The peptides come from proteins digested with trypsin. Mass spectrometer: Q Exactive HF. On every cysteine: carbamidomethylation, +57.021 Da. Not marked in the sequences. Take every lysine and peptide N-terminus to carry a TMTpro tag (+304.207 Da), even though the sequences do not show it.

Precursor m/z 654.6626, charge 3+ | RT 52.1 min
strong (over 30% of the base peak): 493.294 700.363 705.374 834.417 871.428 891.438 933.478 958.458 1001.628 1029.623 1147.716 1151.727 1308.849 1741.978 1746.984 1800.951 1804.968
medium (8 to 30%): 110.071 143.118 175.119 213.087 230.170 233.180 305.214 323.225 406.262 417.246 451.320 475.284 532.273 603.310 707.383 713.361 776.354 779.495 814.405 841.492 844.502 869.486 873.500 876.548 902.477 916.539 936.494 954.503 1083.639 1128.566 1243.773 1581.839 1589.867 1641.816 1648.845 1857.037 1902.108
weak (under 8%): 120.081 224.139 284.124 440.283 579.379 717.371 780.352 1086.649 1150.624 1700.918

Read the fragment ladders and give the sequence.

Taking the precursor at m/z 654.6626 with its charge of 3+, we get a neutral mass of 1960.966 Da.

y-ion ladder, read starting at the C-terminus, from H2O plus a proton (19.018):
y1 175.119: +156.101 = R
y3 417.246: +242.127 = a gap that could be E + L/I
y4 532.273: +115.027 = D
y5 603.310: +71.037 = A
y6 700.363: +97.053 = P
y7 814.405: +114.042 = N
y8 871.428: +57.023 = G
y9 958.458: +87.030 = S
y11 1128.566: +170.108 = a gap that could be A + V, or G + L/I
Mass difference, last y ion to MH+: 833.41 = residues not identified by this step

Series: b; read from: N-terminus; start: a proton (1.007):
b1 406.262: +405.255 = T with the terminal +304.21
b2 493.294: +87.032 = S
b4 705.374: +212.080 = a gap that could be D + P
b5 834.417: +129.043 = E
b6 891.438: +57.021 = G

Given the precursor mass, the b ion at 891.438 and the y ion at 958.458 break bonds that are 113.08 apart: L/I

These steps get as far as TS(212.080 Da)EGLSGNPAD(242.127 Da)R, leaving the gaps open. I and L are not distinguished.

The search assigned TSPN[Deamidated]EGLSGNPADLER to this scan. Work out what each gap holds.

212.080 = PN[Deamidated] (calculated 212.080)
242.127 = LE (calculated 242.127)
Whole peptide: calculated 1960.966 Da, measured 1960.966.

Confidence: probable
Assignments: 175.119: y1; 417.246: y3; 532.273: y4; 603.310: y5; 700.363: y6; 814.405: y7; 871.428: y8; 958.458: y9; 1128.566: y11; 406.262: b1; 493.294: b2; 705.374: b4; 834.417: b5; 891.438: b6; 475.284: b2-H2O; 284.124: int. PAD; 305.214: tag ion